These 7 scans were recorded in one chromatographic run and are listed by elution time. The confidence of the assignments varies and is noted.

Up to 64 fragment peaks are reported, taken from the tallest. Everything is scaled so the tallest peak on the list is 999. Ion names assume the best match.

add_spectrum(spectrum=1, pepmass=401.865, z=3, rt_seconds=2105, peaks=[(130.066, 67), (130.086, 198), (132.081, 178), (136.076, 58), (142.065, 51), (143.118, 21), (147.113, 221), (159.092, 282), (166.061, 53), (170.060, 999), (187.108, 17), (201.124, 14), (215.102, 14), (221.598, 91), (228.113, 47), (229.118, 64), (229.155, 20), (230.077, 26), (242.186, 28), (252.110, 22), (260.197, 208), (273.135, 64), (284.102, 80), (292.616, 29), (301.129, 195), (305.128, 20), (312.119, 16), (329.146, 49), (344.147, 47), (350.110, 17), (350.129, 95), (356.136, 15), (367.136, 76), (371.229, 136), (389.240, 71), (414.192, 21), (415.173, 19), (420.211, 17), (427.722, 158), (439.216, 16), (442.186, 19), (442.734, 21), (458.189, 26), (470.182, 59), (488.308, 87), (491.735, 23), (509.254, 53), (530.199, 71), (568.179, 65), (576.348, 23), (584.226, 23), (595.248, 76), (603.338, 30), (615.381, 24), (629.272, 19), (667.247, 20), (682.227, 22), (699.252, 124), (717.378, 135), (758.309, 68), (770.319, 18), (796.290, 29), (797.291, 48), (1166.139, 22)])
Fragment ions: y1 +K at 147.113; y2 +L at 260.197; y3 +E at 389.240; y4 +V at 488.308; y5 +D at 603.338; y6 +N at 717.378; y7++ +H at 427.722; y8++ +Y at 509.254; b4++ at 301.129; y1-NH3 at 130.086; y2-H2O at 242.186; y3-H2O at 371.229; b4-NH3 at 584.226; b4-NH3++ at 292.616; b5-NH3 at 699.252; b5-NH3++ at 350.129; int(DV-CO) at 187.108; int(VE-CO) at 201.124; int(DV) at 215.102; int(VE) at 229.118; int(ND) at 230.077; int(HN) at 252.110; int(NDV) at 329.146; int(DVE) at 344.147; int(HND) at 367.136; int(YHN) at 415.173; int(NDVE) at 458.189; int(YHND) at 530.199; imm. Y at 136.076; imm. W at 159.092
Top candidate: WYHNDVELK
Confidence in the match: 99%
Could also be: nothing close
Bond coverage: 8 of 8; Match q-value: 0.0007; Species: Mus musculus

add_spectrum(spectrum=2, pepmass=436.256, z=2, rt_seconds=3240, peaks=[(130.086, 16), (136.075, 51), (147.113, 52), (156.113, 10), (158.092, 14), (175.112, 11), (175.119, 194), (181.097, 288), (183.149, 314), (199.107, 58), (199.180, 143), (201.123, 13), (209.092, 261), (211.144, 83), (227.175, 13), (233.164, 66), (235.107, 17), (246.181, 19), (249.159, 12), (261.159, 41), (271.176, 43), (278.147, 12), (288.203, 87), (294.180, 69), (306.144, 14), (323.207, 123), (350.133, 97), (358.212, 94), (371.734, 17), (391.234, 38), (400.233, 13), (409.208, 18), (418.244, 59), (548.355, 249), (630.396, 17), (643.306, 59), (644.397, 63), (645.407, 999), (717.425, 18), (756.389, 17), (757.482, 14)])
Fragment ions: y1 +R at 175.119; y2 +I at 288.203; y4 +IF at 548.355; y5 +P at 645.407; y5++ at 323.207; y6++ +P at 371.734; y1-NH3 at 158.092; y2-NH3 at 271.176; y3-NH3 at 418.244; b2-H2O at 209.092; b3-H2O at 306.144; a2 at 199.107; int(PI-CO) at 183.149; int(PI) at 211.144; int(IF-CO) at 233.164; int(IF) at 261.159; int(PIF) at 358.212
Top candidate: EPPIFIR
Confidence in the match: 98%
Could also be: nothing close
Bond coverage: 5 of 6; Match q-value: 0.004; Species: Mus musculus

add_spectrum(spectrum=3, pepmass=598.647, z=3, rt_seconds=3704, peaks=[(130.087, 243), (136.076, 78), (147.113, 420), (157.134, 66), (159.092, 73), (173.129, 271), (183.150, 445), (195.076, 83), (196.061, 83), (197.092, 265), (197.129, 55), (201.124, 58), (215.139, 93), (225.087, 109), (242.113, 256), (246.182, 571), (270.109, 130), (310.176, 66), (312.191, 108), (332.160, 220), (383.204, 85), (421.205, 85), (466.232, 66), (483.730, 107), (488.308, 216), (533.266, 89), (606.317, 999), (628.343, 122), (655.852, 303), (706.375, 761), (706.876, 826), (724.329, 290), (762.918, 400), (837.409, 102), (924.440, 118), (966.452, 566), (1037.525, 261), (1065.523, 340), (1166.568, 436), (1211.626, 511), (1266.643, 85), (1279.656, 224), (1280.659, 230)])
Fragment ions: no ion series assigned
Top candidate: unidentified

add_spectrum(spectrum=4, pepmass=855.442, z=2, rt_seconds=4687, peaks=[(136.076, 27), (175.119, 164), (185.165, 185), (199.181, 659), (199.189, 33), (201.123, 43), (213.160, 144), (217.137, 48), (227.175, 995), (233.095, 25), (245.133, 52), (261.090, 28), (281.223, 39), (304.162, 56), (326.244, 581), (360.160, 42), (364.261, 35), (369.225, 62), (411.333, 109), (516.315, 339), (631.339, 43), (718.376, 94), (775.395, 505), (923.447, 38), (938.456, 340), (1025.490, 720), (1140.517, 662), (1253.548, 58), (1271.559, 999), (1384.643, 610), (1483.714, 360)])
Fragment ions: y1 +R at 175.119; y2 +E at 304.162; y4 +LV at 516.315; y5 +D at 631.339; y6 +S at 718.376; y7 +G at 775.395; y8 +Y at 938.456; y9 +S at 1025.490; y10 +D at 1140.517; y11 +M at 1271.559; y12 +I at 1384.643; y13 +V at 1483.714; b2 +II at 227.175; b3 +V at 326.244; y11-H2O at 1253.548; a2 at 199.181; int(IV-CO) at 185.165; int(IV) at 213.160; int(IM-CO) at 217.137; int(IM) at 245.133; int(IMD) at 360.160; imm. Y at 136.076
Top candidate: IIVIMDSYGSDLVER
Confidence in the match: 99%
Could also be: nothing close
Bond coverage: 12 of 14; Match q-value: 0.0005; Species: Mus musculus

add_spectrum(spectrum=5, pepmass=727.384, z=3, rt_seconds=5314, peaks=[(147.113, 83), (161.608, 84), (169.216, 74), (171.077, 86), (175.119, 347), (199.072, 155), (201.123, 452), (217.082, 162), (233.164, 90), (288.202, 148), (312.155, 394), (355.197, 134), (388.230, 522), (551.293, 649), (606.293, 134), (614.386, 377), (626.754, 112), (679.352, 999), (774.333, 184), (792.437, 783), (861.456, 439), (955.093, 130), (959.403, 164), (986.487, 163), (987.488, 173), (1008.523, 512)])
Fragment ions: no ion series assigned
Top candidate: none found

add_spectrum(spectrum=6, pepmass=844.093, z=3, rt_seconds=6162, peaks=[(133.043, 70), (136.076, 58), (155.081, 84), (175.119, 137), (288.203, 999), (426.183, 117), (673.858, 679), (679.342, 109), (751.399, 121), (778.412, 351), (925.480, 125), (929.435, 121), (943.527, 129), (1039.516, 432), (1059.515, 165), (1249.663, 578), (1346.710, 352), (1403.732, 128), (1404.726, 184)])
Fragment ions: y1 +R at 175.119; y2 +I at 288.203; y5 +FED at 679.342; y6 +V at 778.412; y7 +F at 925.480; y8 +N at 1039.516; y10 +PI at 1249.663; y11 +P at 1346.710; y11++ at 673.858; y12 +G at 1403.732; b9 at 929.435; int(PG) at 155.081; imm. C(cam) at 133.043; y12 M+1 at 1404.726
Top candidate: APC[Carbamidomethyl]SVSVLDTPGPPINFVFEDIR
Confidence in the match: 90%
Could also be: nothing close
Bond coverage: 10 of 22; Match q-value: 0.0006; Species: Mus musculus

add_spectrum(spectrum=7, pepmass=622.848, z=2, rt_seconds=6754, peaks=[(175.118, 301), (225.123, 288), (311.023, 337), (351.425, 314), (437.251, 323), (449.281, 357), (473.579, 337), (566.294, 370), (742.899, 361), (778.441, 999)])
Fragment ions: y1 +R at 175.118; y3 +YV at 437.251; y4 +E at 566.294; y6 +LV at 778.441; b2 +[Gln->pyro-Glu]-QL at 225.123
Top candidate: [Gln->pyro-Glu]-QLELLVEYVR
Confidence in the match: 99%
Could also be: nothing close
Bond coverage: 5 of 9; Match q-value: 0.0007; Species: Mus musculus

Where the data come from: Sample origin: Mus musculus. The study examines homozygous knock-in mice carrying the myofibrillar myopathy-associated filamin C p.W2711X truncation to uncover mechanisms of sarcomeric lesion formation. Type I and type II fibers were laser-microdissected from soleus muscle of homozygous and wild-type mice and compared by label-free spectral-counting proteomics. Sample details: material: soleus muscle fiber sarcoplasm, laser-microdissected; extract: tryptic digest. Proteolysis was carried out with trypsin. Measured on Q Exactive.